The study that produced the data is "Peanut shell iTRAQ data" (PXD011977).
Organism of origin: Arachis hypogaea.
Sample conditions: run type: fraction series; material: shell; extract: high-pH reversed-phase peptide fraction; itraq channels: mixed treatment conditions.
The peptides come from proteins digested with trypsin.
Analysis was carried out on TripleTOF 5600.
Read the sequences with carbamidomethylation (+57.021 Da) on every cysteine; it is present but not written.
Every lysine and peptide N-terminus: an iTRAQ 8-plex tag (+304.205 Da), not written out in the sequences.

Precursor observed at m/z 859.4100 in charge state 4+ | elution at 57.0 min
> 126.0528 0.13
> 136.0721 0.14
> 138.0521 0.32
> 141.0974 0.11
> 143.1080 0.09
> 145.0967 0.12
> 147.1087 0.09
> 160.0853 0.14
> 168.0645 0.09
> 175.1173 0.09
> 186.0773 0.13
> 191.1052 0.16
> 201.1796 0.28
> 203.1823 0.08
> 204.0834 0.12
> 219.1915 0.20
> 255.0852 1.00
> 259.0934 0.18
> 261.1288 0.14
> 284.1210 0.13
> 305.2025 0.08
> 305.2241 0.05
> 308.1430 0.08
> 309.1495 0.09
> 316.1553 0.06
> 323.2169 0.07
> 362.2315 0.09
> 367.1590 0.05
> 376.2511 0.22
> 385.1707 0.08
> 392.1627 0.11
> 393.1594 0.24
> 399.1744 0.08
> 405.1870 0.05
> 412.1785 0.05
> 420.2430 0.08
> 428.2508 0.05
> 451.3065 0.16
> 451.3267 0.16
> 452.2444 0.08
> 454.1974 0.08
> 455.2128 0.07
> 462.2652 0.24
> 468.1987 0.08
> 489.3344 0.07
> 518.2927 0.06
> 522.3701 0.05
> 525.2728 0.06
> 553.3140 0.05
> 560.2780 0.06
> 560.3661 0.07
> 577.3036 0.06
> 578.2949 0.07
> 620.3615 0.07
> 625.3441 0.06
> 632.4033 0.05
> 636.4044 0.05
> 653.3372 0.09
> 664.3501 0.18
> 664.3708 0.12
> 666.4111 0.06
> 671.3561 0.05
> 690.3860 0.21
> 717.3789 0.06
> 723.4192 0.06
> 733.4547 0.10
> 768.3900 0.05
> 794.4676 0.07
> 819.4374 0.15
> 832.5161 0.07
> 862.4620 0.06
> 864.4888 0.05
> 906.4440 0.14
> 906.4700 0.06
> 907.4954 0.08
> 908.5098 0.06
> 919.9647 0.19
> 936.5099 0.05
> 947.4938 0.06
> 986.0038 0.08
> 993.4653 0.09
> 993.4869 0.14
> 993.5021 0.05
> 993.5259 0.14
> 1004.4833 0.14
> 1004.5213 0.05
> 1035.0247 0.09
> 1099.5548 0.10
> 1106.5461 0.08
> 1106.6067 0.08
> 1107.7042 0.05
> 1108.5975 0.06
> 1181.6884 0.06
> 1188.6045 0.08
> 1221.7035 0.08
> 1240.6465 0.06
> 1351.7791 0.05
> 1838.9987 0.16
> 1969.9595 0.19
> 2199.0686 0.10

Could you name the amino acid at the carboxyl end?
Arginine, R.

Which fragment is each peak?
175.1173 [y1 +R], 462.2652 [y4 +SLS], 577.3036 [y5 +D], 690.3860 [y6 +I], 906.4440 [y8 +SE], 993.4869 [y9 +S], 376.2511 [b1 +A], 489.3344 [b2 +L], 560.3661 [b3 +A], 1107.7042 [b5 +KD], 1351.7791 [b7 +DE], 862.4620 [b10^2 +NEE], 919.9647 [b11^2 +D], 1969.9595 [b12 +M], 1035.0247 [b13^2 +V], 1099.5548 [b14^2 +E], 560.2780 [y5-NH3]

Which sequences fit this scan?
- ALAKDDENEEDMVEMISSEIDSLSR | 0.99

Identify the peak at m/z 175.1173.
Assignment for m/z 175.1173: y1, i.e. the last residue (R), charge 1+.

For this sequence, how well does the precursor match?
The error is -16.9 ppm relative to the theoretical m/z of 859.4245.

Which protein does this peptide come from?
Prokaryotic-type class I peptide chain release factors domain-containing protein (Ahy_B06g080516, A0A444YIB1), residues 118 to 142.